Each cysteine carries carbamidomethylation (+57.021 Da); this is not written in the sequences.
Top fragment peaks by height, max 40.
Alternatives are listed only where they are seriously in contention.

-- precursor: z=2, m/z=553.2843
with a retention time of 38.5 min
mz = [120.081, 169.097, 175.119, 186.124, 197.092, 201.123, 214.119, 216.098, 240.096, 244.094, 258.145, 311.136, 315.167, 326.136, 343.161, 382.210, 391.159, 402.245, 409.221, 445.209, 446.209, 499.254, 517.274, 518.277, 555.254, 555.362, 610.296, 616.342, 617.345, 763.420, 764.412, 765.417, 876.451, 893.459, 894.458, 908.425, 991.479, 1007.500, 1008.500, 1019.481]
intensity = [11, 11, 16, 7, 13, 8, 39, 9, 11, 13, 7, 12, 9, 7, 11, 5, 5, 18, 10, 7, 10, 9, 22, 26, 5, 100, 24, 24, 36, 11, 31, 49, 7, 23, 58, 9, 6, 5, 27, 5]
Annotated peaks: 175.12 y1 +R, 402.25 y3 +VQ, 517.27 y4 +D, 616.34 y5 +V, 382.21 y6++ +F, 214.12 b2 +VN, 343.16 b3 +E, 197.09 b2-NH3, 326.14 b3-NH3, 186.12 a2, 315.17 a3, 391.16 internal NEF, 120.08 immonium F
Best hit: VNEFVDVQR
Est. probability: 99%
Lower-ranked matches: none found
PTMs: none; Calculated monoisotopic mass: 1104.5564 Da; Mass error: -2.1 ppm; Backbone bonds with an ion: 6 of 8; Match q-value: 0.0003; Protein: Probable beta-glucosidase A (bglA, Q2UUD6); Position in protein: 379-387; Species: Aspergillus oryzae; Precursor neutral mass: 1104.554 Da; Stretches of unproven order: V1-N2, V7-Q8

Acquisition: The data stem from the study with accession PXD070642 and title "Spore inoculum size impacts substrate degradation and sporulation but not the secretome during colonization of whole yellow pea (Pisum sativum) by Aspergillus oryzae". Species listed for the study: Lathyrus oleraceus and Aspergillus oryzae RIB40. Conditions of this sample: material: aqueous extract of colonized pea; time: 7 days; medium: whole yellow pea (solid-state fermentation). Proteolysis was carried out with trypsin. The instrument in this experiment was Orbitrap Exploris 480.